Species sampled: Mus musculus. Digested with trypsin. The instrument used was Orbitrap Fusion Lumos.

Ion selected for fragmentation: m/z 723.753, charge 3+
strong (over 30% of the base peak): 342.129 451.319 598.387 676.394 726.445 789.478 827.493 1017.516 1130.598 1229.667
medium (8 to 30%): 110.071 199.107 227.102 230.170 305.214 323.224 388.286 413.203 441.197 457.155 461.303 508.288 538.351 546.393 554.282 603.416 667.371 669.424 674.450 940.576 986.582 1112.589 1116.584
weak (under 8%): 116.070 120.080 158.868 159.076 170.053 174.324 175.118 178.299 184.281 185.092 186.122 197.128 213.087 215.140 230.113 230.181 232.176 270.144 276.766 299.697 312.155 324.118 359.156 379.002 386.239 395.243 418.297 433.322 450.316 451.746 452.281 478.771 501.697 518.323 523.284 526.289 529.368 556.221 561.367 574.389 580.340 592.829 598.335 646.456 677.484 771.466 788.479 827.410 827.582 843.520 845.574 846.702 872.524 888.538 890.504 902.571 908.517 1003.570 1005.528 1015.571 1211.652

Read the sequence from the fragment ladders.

The precursor's neutral mass is 2168.237 Da, given m/z 723.753 and charge 3+.

y ions read from the C-terminal end; the starting point is water plus a proton (19.018):
y1 451.319: +432.301 = K(+304.21)
y2 598.387: +147.068 = F
y3 669.424: +71.037 = A
y4 726.445: +57.021 = G
y5 827.493: +101.048 = T
y6 940.576: +113.083 = L/I
The gap from the last y ion to the whole peptide (MH+) is 1228.67, which corresponds to an unassigned stretch

b series (read from the N-terminus; start 1.007, a proton):
b2 546.393: +545.386 = maybe K(+304.21) + L/I; order not shown
b3 603.416: +57.023 = G
b4 674.450: +71.034 = A
b5 789.478: +115.028 = D
b7 1015.571: +226.093 = maybe E + P; order not shown
b8 1130.598: +115.027 = D
b9 1229.667: +99.069 = V

From these steps alone: [gap 545.386]GAD[gap 226.093]DVLTGAFK(+304.21). Any L could be I.

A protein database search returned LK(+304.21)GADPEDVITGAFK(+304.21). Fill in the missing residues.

Gap 545.386 -> LK(+304.21) (545.386)
Gap 226.093 -> PE (226.095)
Calculated mass 2168.234 Da; observed 2168.237 Da.

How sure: almost certain
Matched peaks:
* 451.32 = y1
* 598.39 = y2
* 299.70 = y2 2+
* 669.42 = y3
* 726.45 = y4
* 827.49 = y5
* 940.58 = y6
* 546.39 = b2
* 603.42 = b3
* 674.45 = b4
* 789.48 = b5
* 395.24 = b5 2+
* 1015.57 = b7
* 508.29 = b7 2+
* 1130.60 = b8
* 1229.67 = b9
* 529.37 = b2-NH3
* 771.47 = b5-H2O
* 386.24 = b5-H2O 2+
* 1112.59 = b8-H2O
* 1211.65 = b9-H2O
* 646.46 = a4
* 159.08 = TG internal
* 185.09 = DP-CO internal
* 197.13 = IT-H2O internal
* 199.11 = PE-CO internal
* 213.09 = DP internal
* 215.14 = IT internal
* 227.10 = PE internal
* 230.11 = TGA internal
* 324.12 = DPE-H2O internal
* 342.13 = DPE internal
* 441.20 = PEDV internal
* 457.16 = DPED internal
* 554.28 = PEDVI internal
* 561.37 = K(+304.21)GA internal
* 676.39 = K(+304.21)GAD internal
* 120.08 = imm(F)
* 305.21 = tag ion